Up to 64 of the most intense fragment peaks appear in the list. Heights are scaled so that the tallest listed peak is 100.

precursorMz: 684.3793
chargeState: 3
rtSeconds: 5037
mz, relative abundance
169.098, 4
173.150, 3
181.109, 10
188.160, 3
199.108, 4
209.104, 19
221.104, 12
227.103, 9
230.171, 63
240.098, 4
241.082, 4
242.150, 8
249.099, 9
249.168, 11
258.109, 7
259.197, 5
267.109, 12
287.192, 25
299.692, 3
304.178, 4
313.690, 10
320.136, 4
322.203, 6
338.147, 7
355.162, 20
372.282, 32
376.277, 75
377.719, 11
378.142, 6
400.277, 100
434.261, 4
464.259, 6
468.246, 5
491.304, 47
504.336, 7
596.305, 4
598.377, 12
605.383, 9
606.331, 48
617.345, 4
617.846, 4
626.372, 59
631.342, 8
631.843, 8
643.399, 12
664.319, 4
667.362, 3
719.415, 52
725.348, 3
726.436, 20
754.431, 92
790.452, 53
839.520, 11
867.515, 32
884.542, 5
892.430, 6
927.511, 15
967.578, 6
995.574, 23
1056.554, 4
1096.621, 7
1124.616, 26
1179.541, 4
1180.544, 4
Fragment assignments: 376.28 (y1 +K[+229.1629]), 491.30 (y2 +D), 606.33 (y3 +D), 719.42 (y4 +I), 790.45 (y5 +A), 927.51 (y6 +H), 464.26 (y6 2+), 1056.55 (y7 +E), 287.19 (b1 +[+229.1629]-G), 400.28 (b2 +L), 626.37 (b4 +PE), 754.43 (b5 +Q), 867.52 (b6 +L), 995.57 (b7 +Q), 1124.62 (b8 +E), 631.34 (b9 2+ +H), 259.20 (a1), 372.28 (a2), 598.38 (a4), 726.44 (a5), 839.52 (a6), 967.58 (a7), 1096.62 (a8), 181.11 (internal-HA-CO), 199.11 (internal-PE-CO), 209.10 (internal-HA), 227.10 (internal-PE), 240.10 (internal-EQ-H2O), 242.15 (internal-QL), 249.10 (internal-EH-H2O), 258.11 (internal-EQ), 267.11 (internal-EH), 320.14 (internal-EHA-H2O), 338.15 (internal-EHA), 355.16 (internal-PEQ), 468.25 (internal-LPEQ), 596.31 (internal-PEQLQ), 725.35 (internal-PEQLQE), 230.17 (intact tag), 631.84 (b9 2+ iso1)
Likeliest peptide: [+229.1629]-GLPEQLQEHAIDDK[+229.1629] (confidence 99%)
PTMs: a TMT 6/10/11-plex tag on the N-terminus and a TMT 6/10/11-plex tag on K14; Theoretical neutral mass: 2050.1101 Da; Backbone bonds with an ion: 12 of 13; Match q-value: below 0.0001; Protein match: Scaffold attachment factor B1 (Safb, D3YXK2); Position in protein: 173-186; Protein's organism: Mus musculus; Precursor neutral mass: 2050.116 Da; Order not shown by the fragments: P3-E4
Probably mixed in: [+229.1629]-MSESLDTADPAVTGAK[+229.1629], 3+, precursor 684.36. Ions: 504.34 (y3), 605.38 (y4), 664.32 (b4), 892.43 (b6), 1179.54 (b9)

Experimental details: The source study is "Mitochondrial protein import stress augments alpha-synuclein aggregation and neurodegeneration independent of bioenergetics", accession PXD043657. Organism of origin: Mus musculus. Sample conditions: material: spinal cord, Triton X-100 insoluble fraction; extract: 0.5% Triton X-100 insoluble fraction. The proteins had been digested by trypsin. Spectra were acquired on Orbitrap Fusion Lumos.